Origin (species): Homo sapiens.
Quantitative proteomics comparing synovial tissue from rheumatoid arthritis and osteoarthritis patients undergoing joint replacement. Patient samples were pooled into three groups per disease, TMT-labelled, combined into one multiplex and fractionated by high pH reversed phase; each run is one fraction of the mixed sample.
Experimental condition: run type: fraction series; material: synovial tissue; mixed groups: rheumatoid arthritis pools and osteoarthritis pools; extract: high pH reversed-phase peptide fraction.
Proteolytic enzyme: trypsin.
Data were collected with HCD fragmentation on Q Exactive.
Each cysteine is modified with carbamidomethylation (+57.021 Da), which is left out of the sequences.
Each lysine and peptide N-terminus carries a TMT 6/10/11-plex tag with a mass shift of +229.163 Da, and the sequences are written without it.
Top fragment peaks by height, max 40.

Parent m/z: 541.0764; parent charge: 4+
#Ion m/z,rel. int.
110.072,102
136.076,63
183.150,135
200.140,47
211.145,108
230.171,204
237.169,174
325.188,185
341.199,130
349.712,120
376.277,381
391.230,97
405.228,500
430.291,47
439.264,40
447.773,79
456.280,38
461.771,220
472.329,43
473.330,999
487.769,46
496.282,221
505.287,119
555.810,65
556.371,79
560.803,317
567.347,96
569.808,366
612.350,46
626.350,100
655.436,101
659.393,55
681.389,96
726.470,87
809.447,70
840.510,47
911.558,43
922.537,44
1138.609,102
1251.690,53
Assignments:
376.28: y1 +K
473.33: y2 +P
237.17: y2^2
430.29: b2 +LS
567.35: b3 +H
681.39: b4 +N
341.20: b4^2
809.45: b5 +Q
405.23: b5^2
922.54: b6 +L
461.77: b6^2
505.29: b7^2 +S
1138.61: b8 +E
569.81: b8^2
1251.69: b9 +I
626.35: b9^2
496.28: b7-H2O^2
560.80: b8-H2O^2
183.15: int(IP-CO)
211.15: int(IP)
325.19: int(PLN)
110.07: imm. H
230.17: whole tag
Putative peptide: LSHNQLSEIPLNLPK
Certainty: 99%
Other possibilities: nothing close
PTMs: only the fixed ones; Molecular formula: C92[13C]8H167N23[15N]2O27; Monoisotopic mass: 2160.2672 Da; Error: +4.3 ppm; Explained intensity: 81%; Bond coverage: 10 of 14; Protein's organism: Homo sapiens; Precursor neutral mass: 2160.276 Da; Stretches of unproven order: L1-S2, P10-L13